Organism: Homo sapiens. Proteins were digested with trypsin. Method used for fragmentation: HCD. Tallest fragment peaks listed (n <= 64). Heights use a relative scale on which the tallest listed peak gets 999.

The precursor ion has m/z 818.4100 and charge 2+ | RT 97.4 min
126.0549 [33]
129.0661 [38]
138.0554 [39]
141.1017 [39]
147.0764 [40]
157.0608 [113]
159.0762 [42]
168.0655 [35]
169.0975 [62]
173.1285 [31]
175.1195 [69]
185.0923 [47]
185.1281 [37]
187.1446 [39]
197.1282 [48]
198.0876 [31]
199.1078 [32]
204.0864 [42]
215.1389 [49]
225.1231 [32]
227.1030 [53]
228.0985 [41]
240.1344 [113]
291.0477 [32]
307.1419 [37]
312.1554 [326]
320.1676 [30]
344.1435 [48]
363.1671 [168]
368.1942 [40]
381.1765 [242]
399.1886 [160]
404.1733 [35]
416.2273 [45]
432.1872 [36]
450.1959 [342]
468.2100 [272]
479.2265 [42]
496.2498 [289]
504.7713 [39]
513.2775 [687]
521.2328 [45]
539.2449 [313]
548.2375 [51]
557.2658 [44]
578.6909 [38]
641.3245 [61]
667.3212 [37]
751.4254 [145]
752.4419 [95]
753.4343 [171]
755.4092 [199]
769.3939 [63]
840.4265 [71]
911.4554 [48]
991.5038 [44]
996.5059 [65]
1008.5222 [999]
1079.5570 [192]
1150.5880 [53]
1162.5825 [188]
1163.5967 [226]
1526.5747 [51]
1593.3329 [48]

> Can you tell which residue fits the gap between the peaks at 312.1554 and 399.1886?
The difference is 87.0332, which corresponds to serine (S), residue mass 87.0320.

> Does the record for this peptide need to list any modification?
Yes. Present: cyclisation to pyroglutamate on the N-terminus.

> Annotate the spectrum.
- y10, 1008.5222
- y5, 513.2775
- b3, 312.1554
- b6-H2O, 539.2449
- y5-NH3, 496.2498
- b5-H2O, 468.2100
- b4-H2O, 381.1765
- y11, 1079.5570
- b4, 399.1886
- internal AAP, 240.1344
- y8, 840.4265
- y1, 175.1195
- y7, 769.3939
- internal AP, 169.0975
- y6, 641.3245
- y12, 1150.5880
- y9, 911.4554
- a2, 197.1282
- y4, 416.2273
- y10-NH3, 991.5038
- b6, 557.2658
- internal SA, 159.0762
- internal PAAQ, 368.1942
- y10++, 504.7713
- internal AP-CO, 141.1017
- b2, 225.1231

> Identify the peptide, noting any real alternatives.
[-17.0265]-QLSSSAAPAAQQPPGSR 0.99

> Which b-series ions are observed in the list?
b2, b3, b4 and b6.

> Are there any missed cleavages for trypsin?
Zero missed sites.

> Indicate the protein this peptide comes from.
Two pore channel protein 1 (TPCN1, Q9ULQ1), residues 793 to 809.

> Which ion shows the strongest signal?
At m/z 1008.5222: y10, corresponding to the last 10 residues (PAAQQPPGSR), charge 1+.